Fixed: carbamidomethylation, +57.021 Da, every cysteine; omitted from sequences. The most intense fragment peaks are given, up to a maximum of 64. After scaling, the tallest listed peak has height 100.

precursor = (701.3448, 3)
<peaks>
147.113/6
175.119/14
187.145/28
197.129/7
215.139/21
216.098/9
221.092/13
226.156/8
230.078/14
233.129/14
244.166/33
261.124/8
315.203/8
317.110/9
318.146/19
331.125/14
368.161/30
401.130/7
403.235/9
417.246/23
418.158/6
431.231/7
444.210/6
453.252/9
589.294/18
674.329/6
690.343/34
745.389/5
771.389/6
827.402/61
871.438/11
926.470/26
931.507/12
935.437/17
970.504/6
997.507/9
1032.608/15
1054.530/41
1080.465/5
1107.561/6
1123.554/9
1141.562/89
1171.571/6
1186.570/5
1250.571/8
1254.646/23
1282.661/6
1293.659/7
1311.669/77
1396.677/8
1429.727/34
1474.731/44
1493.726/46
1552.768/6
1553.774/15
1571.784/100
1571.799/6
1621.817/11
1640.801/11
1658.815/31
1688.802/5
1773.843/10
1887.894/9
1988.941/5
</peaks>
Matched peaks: [(175.12, "y1"), (417.25, "y3"), (589.29, "y5"), (690.34, "y6"), (827.40, "y7"), (926.47, "y8"), (997.51, "y9"), (1054.53, "y10"), (1141.56, "y11"), (1254.65, "y12"), (1311.67, "y13"), (1474.73, "y14"), (1571.78, "y15"), (1658.82, "y16"), (1773.84, "y17"), (1887.89, "y18"), (1988.94, "y19"), (215.14, "b2"), (444.21, "b4"), (1123.55, "y11-H2O"), (1293.66, "y13-H2O"), (1553.77, "y15-H2O"), (1640.80, "y16-H2O"), (935.44, "y18-H2O^2"), (197.13, "b2-H2O"), (187.15, "a2"), (216.10, "internal TN"), (221.09, "internal YG"), (230.08, "internal ND"), (233.13, "internal PY-CO"), (261.12, "internal PY"), (317.11, "internal NDS"), (318.15, "internal PYG"), (331.13, "internal TND"), (418.16, "internal TNDS"), (431.23, "internal PYGL")]
Putative peptide: ITNDSPYGLSGAVHTGDIER (99%)
Modified residues: none; Mass error: +2.4 ppm; Share of listed intensity explained: 72%; Protein match: Aldehyde dehydrogenase YfmT (yfmT, A0ABY3Z0V0); Position in protein: 401-420; Organism: Streptomyces rimosus; Measured neutral mass: 2101.013 Da

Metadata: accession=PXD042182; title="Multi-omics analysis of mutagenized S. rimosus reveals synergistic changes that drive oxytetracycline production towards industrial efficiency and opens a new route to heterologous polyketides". Sample species: Streptomyces rimosus subsp. rimosus. Sample conditions: material: cells. Digestion of the proteins employed trypsin. The measurements were made on Q Exactive HF. Where isotope peaks gave a fragment's charge, it was converted to its singly charged m/z.